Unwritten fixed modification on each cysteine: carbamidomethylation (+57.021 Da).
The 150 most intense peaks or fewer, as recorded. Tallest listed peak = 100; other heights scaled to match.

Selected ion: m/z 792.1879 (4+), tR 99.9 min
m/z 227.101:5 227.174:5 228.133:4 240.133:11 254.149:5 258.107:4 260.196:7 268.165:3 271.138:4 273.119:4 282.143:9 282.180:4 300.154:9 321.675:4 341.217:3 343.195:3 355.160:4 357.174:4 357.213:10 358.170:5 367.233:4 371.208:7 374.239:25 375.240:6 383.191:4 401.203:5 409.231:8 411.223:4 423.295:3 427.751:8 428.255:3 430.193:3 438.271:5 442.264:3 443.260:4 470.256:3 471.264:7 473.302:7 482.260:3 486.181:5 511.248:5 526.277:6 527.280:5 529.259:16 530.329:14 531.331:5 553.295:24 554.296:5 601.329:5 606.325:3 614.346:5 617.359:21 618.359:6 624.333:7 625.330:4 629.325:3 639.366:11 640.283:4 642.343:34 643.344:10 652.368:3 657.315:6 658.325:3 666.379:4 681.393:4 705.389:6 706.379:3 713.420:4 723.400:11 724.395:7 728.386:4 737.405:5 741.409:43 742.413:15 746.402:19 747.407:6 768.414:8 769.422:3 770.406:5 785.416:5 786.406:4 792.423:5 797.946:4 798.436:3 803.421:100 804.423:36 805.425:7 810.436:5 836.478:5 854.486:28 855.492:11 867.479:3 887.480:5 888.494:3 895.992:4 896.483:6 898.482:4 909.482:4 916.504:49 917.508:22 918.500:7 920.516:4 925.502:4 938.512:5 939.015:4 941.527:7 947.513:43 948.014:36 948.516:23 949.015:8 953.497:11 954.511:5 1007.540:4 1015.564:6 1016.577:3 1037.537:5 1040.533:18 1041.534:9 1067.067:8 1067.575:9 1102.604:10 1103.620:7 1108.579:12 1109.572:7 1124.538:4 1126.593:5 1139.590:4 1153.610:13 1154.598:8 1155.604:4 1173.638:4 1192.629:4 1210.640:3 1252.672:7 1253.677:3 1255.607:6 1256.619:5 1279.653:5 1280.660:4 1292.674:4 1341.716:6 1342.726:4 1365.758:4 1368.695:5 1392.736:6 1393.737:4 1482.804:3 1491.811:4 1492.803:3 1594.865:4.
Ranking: {"PTTTQLVISGQSKPGVLADVASVLGESGVNIK": "99%"}
PTMs: none; Elemental formula: C138H237N37O47; Theoretical neutral mass: 3164.7293 Da; Protein: ACT domain-containing protein (NITMOv2_2302, A0A0K2GCP3); Taxon: Nitrospira moscoviensis; Precursor neutral mass: 3164.722 Da; Residues the ladder does not order: P1-T3, S12-K13, P14-V16, L17-D19, I31-K32
Explained peaks:
* 260.196 = y2+
* 374.239 = y3+
* 473.302 = y4+
* 530.329 = y5+
* 617.359 = y6+
* 746.402 = y7+
* 803.421 = y8+
* 916.504 = y9+
* 1015.564 = y10+
* 1102.604 = y11+
* 1173.638 = y12+
* 723.400 = y22+++
* 300.154 = b3+
* 401.203 = b4+
* 529.259 = b5+
* 642.343 = b6+
* 741.409 = b7+
* 854.486 = b8+
* 941.527 = b9+
* 1126.593 = b11+
* 1341.716 = b13+
* 1594.865 = b16+
* 797.946 = b16++
* 947.513 = b19++
* 357.213 = y3-NH3+
* 728.386 = y7-H2O+
* 785.416 = y8-H2O+
* 786.406 = y8-NH3+
* 898.482 = y9-H2O+
* 282.143 = b3-H2O+
* 383.191 = b4-H2O+
* 511.248 = b5-H2O+
* 624.333 = b6-H2O+
* 724.395 = b7-NH3+
* 836.478 = b8-H2O+
* 1108.579 = b11-H2O+
* 938.512 = b19-H2O++
* 1067.067 = b22-H2O++
* 614.346 = a6+
* 713.420 = a7+
* 228.133 = internal NI
* 254.149 = internal PGV
* 271.138 = internal GVN
* 273.119 = internal SGQ
* 341.217 = internal QLV
* 343.195 = internal TQL
* 357.174 = internal ADVA
* 358.170 = internal SGVN
* 367.233 = internal PGVL
* 438.271 = internal PGVLA
* 442.264 = internal TQLV
* 553.295 = internal PGVLAD
* 375.240 = y3+ iso1
* 531.331 = y5+ iso1
* 554.296 = internal PGVLAD iso1
* 618.359 = y6+ iso1
* 625.330 = b6-H2O+ iso1
* 643.344 = b6+ iso1
* 742.413 = b7+ iso1
* 747.407 = y7+ iso1
* 804.423 = y8+ iso1
* 805.425 = y8+ iso2
* 855.492 = b8+ iso1
* 917.508 = y9+ iso1
* 939.015 = b19-H2O++ iso1
* 948.014 = b19++ iso1
* 948.516 = b19++ iso2
* 949.015 = b19++ iso3
* 1067.575 = b22-H2O++ iso1
* 1342.726 = b13+ iso1

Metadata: The sample under study is from Nitrospira moscoviensis. The protease used was trypsin. These spectra were measured on Q Exactive.